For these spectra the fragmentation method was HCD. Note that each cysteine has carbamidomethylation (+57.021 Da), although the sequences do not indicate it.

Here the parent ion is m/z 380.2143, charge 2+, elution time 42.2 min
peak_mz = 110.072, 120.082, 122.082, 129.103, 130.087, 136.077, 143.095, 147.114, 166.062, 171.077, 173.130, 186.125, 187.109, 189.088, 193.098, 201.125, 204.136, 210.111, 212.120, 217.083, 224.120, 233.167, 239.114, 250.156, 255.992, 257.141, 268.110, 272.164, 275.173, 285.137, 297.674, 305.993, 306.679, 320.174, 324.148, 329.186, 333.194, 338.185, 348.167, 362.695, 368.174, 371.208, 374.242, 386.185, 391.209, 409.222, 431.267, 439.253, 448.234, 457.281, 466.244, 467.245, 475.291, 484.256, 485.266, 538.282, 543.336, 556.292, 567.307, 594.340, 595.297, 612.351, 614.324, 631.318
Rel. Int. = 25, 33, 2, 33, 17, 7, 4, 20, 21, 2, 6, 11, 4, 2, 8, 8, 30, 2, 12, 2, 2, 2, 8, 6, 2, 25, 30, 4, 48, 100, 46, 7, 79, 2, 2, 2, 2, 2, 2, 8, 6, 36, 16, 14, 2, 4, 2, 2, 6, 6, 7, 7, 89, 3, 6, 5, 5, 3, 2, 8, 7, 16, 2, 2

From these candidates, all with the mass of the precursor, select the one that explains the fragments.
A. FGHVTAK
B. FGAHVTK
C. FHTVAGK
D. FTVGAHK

C

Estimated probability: 0.99
Ion assignments: 147.114: y1, 204.136: y2, 275.173: y3, 374.242: y4, 475.291: y5, 612.351: y6, 306.679: y6++, 285.137: b2, 386.185: b3, 556.292: b5, 129.103: y1-H2O, 130.087: y1-NH3, 186.125: y2-H2O, 187.109: y2-NH3, 457.281: y5-H2O, 594.340: y6-H2O, 297.674: y6-H2O++, 368.174: b3-H2O, 467.245: b4-H2O, 538.282: b5-H2O, 595.297: b6-H2O, 257.141: a2, 371.208: precursor-H2O++, 173.130: internal TV-CO, 201.125: internal TV, 239.114: internal HT, 272.164: internal TVA, 320.174: internal HTV-H2O, 329.186: internal TVAG, 338.185: internal HTV, 409.222: internal HTVA, 110.072: imm. H, 120.082: imm. F